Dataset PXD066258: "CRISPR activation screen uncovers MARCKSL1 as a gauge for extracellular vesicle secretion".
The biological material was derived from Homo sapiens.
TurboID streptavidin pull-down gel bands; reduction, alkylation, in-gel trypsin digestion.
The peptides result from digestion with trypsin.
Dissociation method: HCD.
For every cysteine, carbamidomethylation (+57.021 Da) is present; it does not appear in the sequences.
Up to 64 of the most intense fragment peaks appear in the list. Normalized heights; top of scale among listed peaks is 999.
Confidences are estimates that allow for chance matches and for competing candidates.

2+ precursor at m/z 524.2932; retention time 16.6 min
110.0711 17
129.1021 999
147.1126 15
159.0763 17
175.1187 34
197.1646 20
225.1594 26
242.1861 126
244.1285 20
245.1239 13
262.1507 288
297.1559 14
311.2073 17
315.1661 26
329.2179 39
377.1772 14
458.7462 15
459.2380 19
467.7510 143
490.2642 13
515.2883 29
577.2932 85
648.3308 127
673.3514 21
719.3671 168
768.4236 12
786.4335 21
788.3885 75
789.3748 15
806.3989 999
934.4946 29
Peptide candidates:
#1 LKSATGSEVR	confident, 99%
PTMs: none
Molecular formula: C43H78N14O16
Monoisotopic mass: 1046.5720 Da
Share of listed intensity explained: 55%
Cleavages seen: 6 of 9
Protein: Bridge-like lipid transfer protein family member 2 (BLTP2, Q14667)
Location: 2183-2192
Observed mass: 1046.572 Da
Ions assigned:
159.08 SA internal
175.12 y1
225.16 b2-NH3
242.19 b2
311.21 b3-H2O
329.22 b3
458.75 y9-H2O(2+)
459.24 y9-NH3(2+)
467.75 y9(2+)
490.26 y4
515.29 precursor-H2O(2+)
648.33 y6
719.37 y7
788.39 y8-H2O
789.37 y8-NH3
806.40 y8
934.49 y9